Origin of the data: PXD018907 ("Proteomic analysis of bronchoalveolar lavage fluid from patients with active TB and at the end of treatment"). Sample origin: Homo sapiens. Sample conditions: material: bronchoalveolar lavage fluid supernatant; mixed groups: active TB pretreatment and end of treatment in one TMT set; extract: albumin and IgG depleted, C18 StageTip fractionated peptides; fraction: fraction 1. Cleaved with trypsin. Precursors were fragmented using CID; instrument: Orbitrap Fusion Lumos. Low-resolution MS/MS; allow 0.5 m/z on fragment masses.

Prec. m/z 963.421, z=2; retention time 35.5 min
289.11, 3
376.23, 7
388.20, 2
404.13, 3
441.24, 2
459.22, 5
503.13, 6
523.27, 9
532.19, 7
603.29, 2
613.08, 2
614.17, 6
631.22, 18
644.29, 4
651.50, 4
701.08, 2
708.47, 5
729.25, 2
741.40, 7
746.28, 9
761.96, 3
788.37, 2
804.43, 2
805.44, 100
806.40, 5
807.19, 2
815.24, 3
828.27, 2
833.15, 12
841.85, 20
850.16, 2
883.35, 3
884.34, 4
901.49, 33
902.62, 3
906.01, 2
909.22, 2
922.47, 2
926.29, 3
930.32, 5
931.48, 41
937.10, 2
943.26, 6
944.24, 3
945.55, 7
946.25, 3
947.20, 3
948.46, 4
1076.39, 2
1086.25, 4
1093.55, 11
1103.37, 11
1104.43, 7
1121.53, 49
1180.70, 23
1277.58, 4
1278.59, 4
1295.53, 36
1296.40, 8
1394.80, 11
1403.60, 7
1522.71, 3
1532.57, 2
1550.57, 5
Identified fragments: {"404.13": "b3", "523.27": "y2", "532.19": "b4", "614.17": "b5-NH3", "631.22": "b5", "651.50": "y3", "708.47": "y4", "729.25": "b6-NH3", "746.28": "b6", "761.96": "y11++", "805.44": "y5", "806.40": "y5 iso1", "815.24": "b7-H2O", "833.15": "b7 or y12-H2O++", "841.85": "y12++", "906.01": "y13++", "943.26": "b8-H2O", "948.46": "y6-NH3", "1076.39": "y7-NH3", "1093.55": "y7", "1103.37": "b9-H2O", "1121.53": "b9", "1180.70": "y8", "1277.58": "y9-H2O", "1278.59": "y9-NH3", "1295.53": "y9", "1296.40": "y9 iso1", "1394.80": "y10", "1403.60": "b12", "1522.71": "y11", "1532.57": "b13-H2O", "1550.57": "b13"}
Leading candidate: DQC(+57.02)QVDSQC(+57.02)PGQM(+15.99)K(+229.16) (prob. 0.99)
PTMs: carbamidomethylation on C3, carbamidomethylation on C9, oxidation on M13 and a TMT 6/10/11-plex tag on K14 | Elemental formula: C72[13C]4H125N22[15N]O29S3 | Monoisotopic mass: 1924.8280 Da | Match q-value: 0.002 | Protein match: WAP four-disulfide core domain protein 2 (WFDC2, Q14508) | Position in protein: 95-108 | Precursor neutral mass: 1924.827 Da | Residues the ladder does not order: Q8-C9